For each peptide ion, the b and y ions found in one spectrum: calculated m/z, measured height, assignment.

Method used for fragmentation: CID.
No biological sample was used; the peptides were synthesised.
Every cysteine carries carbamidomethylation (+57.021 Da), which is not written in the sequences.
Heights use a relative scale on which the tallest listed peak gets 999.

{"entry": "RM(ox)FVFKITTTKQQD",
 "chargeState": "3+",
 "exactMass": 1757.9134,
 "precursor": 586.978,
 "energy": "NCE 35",
 "peak_mz": [262.103, 304.144, 349.178, 390.162, 411.204, 413.226, 451.212, 467.746, 469.768, 518.257, 520.292, 531.793, 550.281, 570.815, 605.327, 619.305, 621.339, 685.387, 697.349, 720.352, 728.396, 749.416, 801.913, 813.445, 821.400, 825.444, 934.484, 938.528],
 "y": [48, 32, 16, 111, 16, 63, 63, 95, 999, 206, 317, 111, 238, 190, 48, 222, 143, 349, 555, 476, 63, 349, 32, 79, 856, 444, 254, 32],
 "assignment": ["y2", "b2", "b5^2+", "y3", "y7^2+", "b6^2+", "b3", "y8^2+", "b7^2+", "y4", "b8^2+", "y9^2+", "b4", "b9^2+", "y10^2+", "y5", "b10^2+", "b11^2+", "b5", "y6", "y12^2+", "b12^2+", "y13^2+", "b13^2+", "y7", "b6", "y8", "b7"]}

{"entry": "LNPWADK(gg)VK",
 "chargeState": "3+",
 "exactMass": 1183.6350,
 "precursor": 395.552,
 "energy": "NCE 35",
 "peak_mz": [147.113, 228.134, 246.181, 302.177, 337.695, 430.735, 470.238, 479.261, 488.319, 511.266, 536.283, 603.346, 674.383],
 "y": [10, 190, 20, 20, 30, 10, 70, 999, 20, 10, 60, 20, 10],
 "assignment": ["y1", "b2", "y2", "y4^2+", "y5^2+", "y6^2+", "b7^2+", "y7^2+", "y3", "b4", "y8^2+", "y4", "y5"]}

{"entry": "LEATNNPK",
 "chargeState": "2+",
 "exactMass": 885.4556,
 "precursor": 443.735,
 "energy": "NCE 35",
 "peak_mz": [243.134, 244.166, 314.171, 322.672, 358.208, 387.193, 415.219, 472.251, 573.299, 643.305, 644.336, 773.379],
 "y": [420, 60, 50, 10, 10, 20, 30, 40, 110, 10, 999, 60],
 "assignment": ["b2", "y2", "b3", "y6^2+", "y3", "y7^2+", "b4", "y4", "y5", "b6", "y6", "y7"]}

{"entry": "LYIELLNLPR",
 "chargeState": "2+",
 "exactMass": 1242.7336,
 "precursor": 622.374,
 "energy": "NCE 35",
 "peak_mz": [175.119, 272.172, 277.155, 385.256, 390.239, 427.758, 484.300, 499.299, 519.281, 565.832, 612.383, 632.365, 725.467, 745.449, 854.509, 859.492, 967.594, 972.576, 1069.629],
 "y": [24, 964, 388, 329, 118, 24, 388, 670, 282, 94, 999, 200, 364, 447, 435, 259, 564, 835, 24],
 "assignment": ["y1", "y2", "b2", "y3", "b3", "y7^2+", "y8^2+", "y4", "b4", "y9^2+", "y5", "b5", "y6", "b6", "y7", "b7", "y8", "b8", "b9"]}

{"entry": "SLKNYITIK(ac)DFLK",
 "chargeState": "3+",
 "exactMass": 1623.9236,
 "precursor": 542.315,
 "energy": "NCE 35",
 "peak_mz": [201.123, 260.197, 329.218, 346.703, 360.208, 403.245, 407.265, 410.732, 443.261, 453.768, 467.274, 510.310, 522.292, 552.327, 606.325, 609.840, 683.374, 692.398, 712.911, 719.409, 739.916, 805.482, 820.456, 906.529, 933.540],
 "y": [10, 40, 50, 999, 380, 250, 50, 260, 10, 879, 170, 20, 220, 40, 370, 30, 100, 609, 110, 410, 430, 310, 190, 989, 20],
 "assignment": ["b2", "y2", "b3", "y5^2+", "b6^2+", "y6^2+", "y3", "b7^2+", "b4", "y7^2+", "b8^2+", "y8^2+", "y4", "b9^2+", "b5", "b10^2+", "b11^2+", "y5", "y11^2+", "b6", "b12^2+", "y6", "b7", "y7", "b8"]}